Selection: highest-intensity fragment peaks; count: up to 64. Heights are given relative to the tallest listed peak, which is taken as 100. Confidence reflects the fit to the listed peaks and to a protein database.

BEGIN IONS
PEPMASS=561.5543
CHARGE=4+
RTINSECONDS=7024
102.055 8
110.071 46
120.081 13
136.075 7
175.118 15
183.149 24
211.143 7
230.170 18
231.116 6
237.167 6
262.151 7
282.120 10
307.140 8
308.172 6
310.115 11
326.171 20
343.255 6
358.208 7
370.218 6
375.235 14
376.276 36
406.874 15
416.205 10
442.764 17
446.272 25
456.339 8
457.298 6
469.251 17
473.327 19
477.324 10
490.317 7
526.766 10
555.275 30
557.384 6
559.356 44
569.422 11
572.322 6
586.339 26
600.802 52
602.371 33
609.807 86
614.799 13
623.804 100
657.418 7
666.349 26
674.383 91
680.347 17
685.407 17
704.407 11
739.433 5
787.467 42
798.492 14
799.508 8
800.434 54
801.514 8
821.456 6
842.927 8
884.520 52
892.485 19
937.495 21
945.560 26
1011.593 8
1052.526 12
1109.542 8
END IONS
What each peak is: b9++ = 623.80; y6 = 674.38; b5 = 800.43; y8 = 884.52; imm H = 110.07; y5 = 559.36; y7 = 787.47; b8++ = 555.28; b3 = 586.34; y4 = 446.27; LP-CO internal = 183.15; b6 = 937.50; PLD internal = 326.17; tag ion = 230.17; b6++ = 469.25; y8++ = 442.76; b10++ = 680.35; b4 = 685.41; y1 = 175.12; y3 = 375.24; b9-H2O++ = 614.80; b7 = 1052.53; HN[Deamidated]G internal = 310.12; b9+++ = 416.21; b7++ = 526.77; imm E = 102.06; b13++ = 842.93; b8 = 1109.54; y3-NH3 = 358.21; LP internal = 211.14; y2 = 262.15; a4 = 657.42; GHL internal = 308.17; b2 = 457.30; b1 = 343.26
Candidate: [TMT6plex]-LNEVDHN[Deamidated]GHLPLDLALSR (confidence 99%)
Chemical formula: C95[13C]4H160N27[15N]O31
Calculated monoisotopic mass: 2242.1909 Da
Precursor error: -1.2 ppm
Cleavages seen: 17 of 17
Source protein: Ankyrin repeat and FYVE domain containing 1 (ANKFY1, A0ABI7XGR6)
Residues: 269-286
Taxon: Felis catus
Measured neutral mass: 2242.188 Da
Order not fixed by the main ion series: none

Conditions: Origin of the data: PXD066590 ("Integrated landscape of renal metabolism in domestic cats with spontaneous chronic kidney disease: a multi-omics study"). Species: Felis catus. Enzymatic digestion was performed using trypsin. Tandem mass spectra were obtained on Orbitrap Fusion Lumos.